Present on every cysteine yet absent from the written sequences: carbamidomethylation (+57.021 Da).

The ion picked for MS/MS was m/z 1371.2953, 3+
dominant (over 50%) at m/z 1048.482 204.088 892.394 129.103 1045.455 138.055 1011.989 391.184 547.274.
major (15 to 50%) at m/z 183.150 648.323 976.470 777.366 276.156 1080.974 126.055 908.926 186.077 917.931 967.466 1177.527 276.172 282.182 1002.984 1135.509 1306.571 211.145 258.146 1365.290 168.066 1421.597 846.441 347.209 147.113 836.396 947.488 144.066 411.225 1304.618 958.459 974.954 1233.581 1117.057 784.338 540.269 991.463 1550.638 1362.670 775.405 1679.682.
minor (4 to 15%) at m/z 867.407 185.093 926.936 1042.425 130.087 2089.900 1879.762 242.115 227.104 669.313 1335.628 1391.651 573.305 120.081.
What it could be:
1) FKAPETTATGNDASTTGTTVAPIAEEEDEEGVDETGVDEK [very strong]
Mods: none; Precursor mass error: +5.8 ppm; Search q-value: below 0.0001; Neutral mass: 4110.864 Da
Peak annotations: 1048.482 is y10, 892.394 is y8, 129.103 is y1-H2O, 1045.455 is y19^2+, 1011.989 is b21^2+, 391.184 is y3, 547.274 is y5, 183.150 is internal PI-CO, 648.323 is y6, 976.470 is b20^2+, 777.366 is y7, 276.156 is y2, 1080.974 is y20^2+, 917.931 is b19-H2O^2+, 967.466 is b20-H2O^2+, 1177.527 is y11, 276.172 is b2, 282.182 is internal API, 1002.984 is b21-H2O^2+, 1306.571 is y12, 211.145 is internal PI, 258.146 is y2-H2O, 1365.290 is prec-H2O^3+, 1421.597 is y13, 846.441 is b8, 347.209 is b3, 147.113 is y1, 947.488 is b9, 411.225 is internal PIAE, 1304.618 is b13, 1233.581 is b12, 1117.057 is b23^2+, 540.269 is internal PIAEE, 991.463 is y9, 1550.638 is y14, 775.405 is b7, 1679.682 is y15, 867.407 is b18-H2O^2+, 926.936 is b19^2+, 130.087 is y1-NH3, 2089.900 is y19, 1879.762 is y17, 227.104 is internal PE, 669.313 is internal PIAEEE, 1391.651 is b14, 573.305 is b5, 120.081 is imm. F

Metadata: Sample species: Bombyx mori. Silkworm proteins, HILIC-enriched and trypsin-digested in solution (or gel bands in-gel digested), run on an Ultimate 3000 nano-HPLC with PepMap precolumn and a Q Exactive HF by LC-MS/MS. Sample details: extract: HILIC glycopeptide enrichment, trypsin in-solution digest. Proteins were cut into peptides with trypsin. Measured on Q Exactive HF (HCD).